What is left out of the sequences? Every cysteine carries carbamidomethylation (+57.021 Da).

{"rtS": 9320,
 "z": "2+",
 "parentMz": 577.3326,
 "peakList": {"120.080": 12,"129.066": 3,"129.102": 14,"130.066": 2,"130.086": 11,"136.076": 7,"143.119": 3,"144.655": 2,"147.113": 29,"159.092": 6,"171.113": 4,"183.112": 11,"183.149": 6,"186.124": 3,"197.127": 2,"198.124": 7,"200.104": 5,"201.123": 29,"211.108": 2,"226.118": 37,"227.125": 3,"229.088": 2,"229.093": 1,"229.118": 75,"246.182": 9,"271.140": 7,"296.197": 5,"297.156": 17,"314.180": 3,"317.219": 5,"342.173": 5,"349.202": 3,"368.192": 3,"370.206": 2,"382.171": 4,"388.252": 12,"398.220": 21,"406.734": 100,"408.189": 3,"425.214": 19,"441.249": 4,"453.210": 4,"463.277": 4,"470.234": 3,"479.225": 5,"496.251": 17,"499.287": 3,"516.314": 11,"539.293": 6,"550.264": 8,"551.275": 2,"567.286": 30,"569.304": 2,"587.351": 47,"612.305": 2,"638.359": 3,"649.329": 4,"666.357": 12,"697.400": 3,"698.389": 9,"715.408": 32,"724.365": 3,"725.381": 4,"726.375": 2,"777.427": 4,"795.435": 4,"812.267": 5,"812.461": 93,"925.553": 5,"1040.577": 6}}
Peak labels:
y1 +K	147.113
y2 +V	246.182
y3 +A	317.219
y4 +A	388.252
y5 +Q	516.314
y6 +A	587.351
y7 +Q	715.408
y8 +P	812.461
y8++	406.734
y9 +L	925.553
y9++	463.277
y10 +D	1040.577
b2 +LD	229.118
y1-H2O	129.102
y1-NH3	130.086
y5-NH3	499.287
y7-NH3	698.389
y8-NH3	795.435
y8-NH3++	398.220
b2-H2O	211.108
a2	201.123
AV-CO internal	143.119
AV internal	171.113
PQ-CO internal	198.124
QA internal	200.104
PQ internal	226.118
AQA internal	271.140
PQA internal	297.156
QAAV internal	370.206
PQAQ internal	425.214
PQAQA internal	496.251
PQAQAA internal	567.286
Best match: LDLPQAQAAVK
Conf.: 0.99
Alternative assignments: nothing close
PTMs: none; Elemental formula: C51H88N14O16; Share of listed intensity explained: 81%; Cleavages seen: 10 of 10; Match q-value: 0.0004; Protein: Malate dehydrogenase (mdh, Q1LKG0); Organism: Cupriavidus metallidurans; Residues the ladder does not order: none

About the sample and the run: Organism: Cupriavidus metallidurans CH34. Experimental condition: medium: Tris-buffered mineral salt medium with sodium gluconate. The proteins were cleaved with trypsin. Instrument: Orbitrap Exploris 480 (fragmentation by HCD).